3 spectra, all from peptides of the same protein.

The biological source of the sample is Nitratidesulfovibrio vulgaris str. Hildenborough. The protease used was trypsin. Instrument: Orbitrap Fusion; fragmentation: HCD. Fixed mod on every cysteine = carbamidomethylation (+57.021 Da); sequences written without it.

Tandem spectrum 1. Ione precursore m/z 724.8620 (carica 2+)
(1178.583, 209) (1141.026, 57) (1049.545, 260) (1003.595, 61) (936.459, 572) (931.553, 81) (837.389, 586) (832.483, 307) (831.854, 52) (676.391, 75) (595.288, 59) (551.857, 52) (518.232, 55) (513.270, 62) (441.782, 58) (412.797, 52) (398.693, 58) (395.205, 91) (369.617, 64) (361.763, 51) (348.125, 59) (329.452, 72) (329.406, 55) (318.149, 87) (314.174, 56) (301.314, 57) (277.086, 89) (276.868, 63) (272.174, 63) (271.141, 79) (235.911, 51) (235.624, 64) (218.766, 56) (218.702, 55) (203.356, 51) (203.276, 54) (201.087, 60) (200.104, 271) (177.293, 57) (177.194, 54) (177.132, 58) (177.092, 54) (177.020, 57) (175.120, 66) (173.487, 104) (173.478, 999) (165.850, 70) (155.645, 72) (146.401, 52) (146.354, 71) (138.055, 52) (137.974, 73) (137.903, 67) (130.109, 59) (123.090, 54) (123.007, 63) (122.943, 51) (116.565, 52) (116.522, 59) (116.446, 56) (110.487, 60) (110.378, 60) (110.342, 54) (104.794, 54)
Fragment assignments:
| m/z | ion |
|---|---|
| 175.120 | y1 +R |
| 395.205 | y3 +GY |
| 595.288 | y5 +AE |
| 837.389 | y7 +NQ |
| 936.459 | y8 +V |
| 1049.545 | y9 +L |
| 1178.583 | y10 +E |
| 200.104 | b3 +GAA |
| 271.141 | b4 +A |
| 513.270 | b6 +EL |
| 314.174 | internal AEL |
Interpretation: GAAAELVNQAEGYR - 99%

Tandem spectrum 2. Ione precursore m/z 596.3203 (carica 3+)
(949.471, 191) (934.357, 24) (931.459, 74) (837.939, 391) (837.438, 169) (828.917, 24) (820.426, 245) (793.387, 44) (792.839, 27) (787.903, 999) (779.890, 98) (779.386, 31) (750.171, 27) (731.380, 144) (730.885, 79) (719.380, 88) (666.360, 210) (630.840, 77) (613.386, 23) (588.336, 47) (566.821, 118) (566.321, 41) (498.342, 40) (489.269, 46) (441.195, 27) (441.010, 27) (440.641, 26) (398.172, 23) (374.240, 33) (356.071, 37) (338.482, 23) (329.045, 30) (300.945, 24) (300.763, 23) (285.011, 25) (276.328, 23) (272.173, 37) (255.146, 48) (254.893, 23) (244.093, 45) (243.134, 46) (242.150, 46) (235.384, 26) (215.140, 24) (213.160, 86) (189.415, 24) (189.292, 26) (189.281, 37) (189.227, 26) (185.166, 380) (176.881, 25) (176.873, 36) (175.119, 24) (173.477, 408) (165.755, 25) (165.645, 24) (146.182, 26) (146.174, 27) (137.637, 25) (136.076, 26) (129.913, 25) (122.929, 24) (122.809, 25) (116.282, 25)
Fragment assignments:
| m/z | ion |
|---|---|
| 175.119 | y1 +R |
| 272.173 | y2 +P |
| 498.342 | y4 +LL |
| 566.321 | y9++ |
| 630.840 | y10++ +E |
| 666.360 | y11++ +A |
| 730.885 | y12++ +E |
| 787.903 | y13++ +N |
| 837.438 | y14++ +V |
| 213.160 | b2 +IV |
| 255.146 | y2-NH3 |
| 779.386 | y13-NH3++ |
| 828.917 | y14-NH3++ |
| 185.166 | a2 |
| 215.140 | internal EL-CO |
| 243.134 | internal EL |
| 244.093 | internal NE |
| 136.076 | imm Y |
Interpretation: IVNEAEAYRNELLPR - 99%
Probably co-isolated: GAIETMVDNLK, 2+, precursor 595.81. Ions: b3 242.150, y3 374.240, y4 489.269, y5 588.336, y6 719.380, y7 820.426, y8 949.471

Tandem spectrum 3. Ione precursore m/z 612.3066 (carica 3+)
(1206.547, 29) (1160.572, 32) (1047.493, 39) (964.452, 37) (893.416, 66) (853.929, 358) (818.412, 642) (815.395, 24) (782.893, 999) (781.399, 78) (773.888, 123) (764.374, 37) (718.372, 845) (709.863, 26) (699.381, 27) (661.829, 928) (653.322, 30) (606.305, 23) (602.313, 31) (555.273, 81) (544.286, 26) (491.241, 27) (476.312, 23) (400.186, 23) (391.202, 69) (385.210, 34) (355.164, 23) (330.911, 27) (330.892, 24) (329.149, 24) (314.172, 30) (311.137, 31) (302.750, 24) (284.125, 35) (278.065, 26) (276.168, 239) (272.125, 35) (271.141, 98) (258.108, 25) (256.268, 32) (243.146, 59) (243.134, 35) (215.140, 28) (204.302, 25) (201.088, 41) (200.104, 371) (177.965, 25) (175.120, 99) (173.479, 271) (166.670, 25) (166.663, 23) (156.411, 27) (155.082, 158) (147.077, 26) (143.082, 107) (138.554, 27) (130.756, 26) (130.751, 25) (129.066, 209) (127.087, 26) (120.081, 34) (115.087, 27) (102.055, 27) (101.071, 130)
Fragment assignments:
| m/z | ion |
|---|---|
| 175.120 | y1 +R |
| 276.168 | y2 +T |
| 781.399 | y6 |
| 391.202 | y6++ |
| 491.241 | y8++ +AE |
| 555.273 | y9++ +Q |
| 661.829 | y11++ +VN |
| 718.372 | y12++ +L |
| 782.893 | y13++ +E |
| 818.412 | y14++ +A |
| 853.929 | y15++ +A |
| 129.066 | b2 +GA |
| 200.104 | b3 +A |
| 271.141 | b4 +A |
| 400.186 | b5 +E |
| 544.286 | y4-NH3 |
| 764.374 | y6-NH3 |
| 893.416 | y7-NH3 |
| 964.452 | y8-NH3 |
| 1206.547 | y10-NH3 |
| 709.863 | y12-NH3++ |
| 773.888 | y13-H2O++ |
| 101.071 | a2 |
| 243.146 | a4 |
| 606.305 | p-H2O+++ |
| 115.087 | internal AA-CO |
| 143.082 | internal AA |
| 201.088 | internal AE |
| 215.140 | internal EL-CO |
| 243.134 | internal EL |
| 258.108 | internal AEG |
| 272.125 | internal AAE |
| 311.137 | internal QAE-H2O |
| 314.172 | internal AEL |
| 329.149 | internal QAE |
| 385.210 | internal AAEL |
| 102.055 | imm E |
Interpretation: GAAAELVNQAEGYRETR - 99%

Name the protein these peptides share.
Protein HflK (DVU_0684, Q72E94).

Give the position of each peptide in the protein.
IVNEAEAYRNELLPR (268-282), GAAAELVNQAEGYR (285-298), GAAAELVNQAEGYRETR (285-301).

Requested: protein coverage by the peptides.
A total of 32 of 378 residues (8%).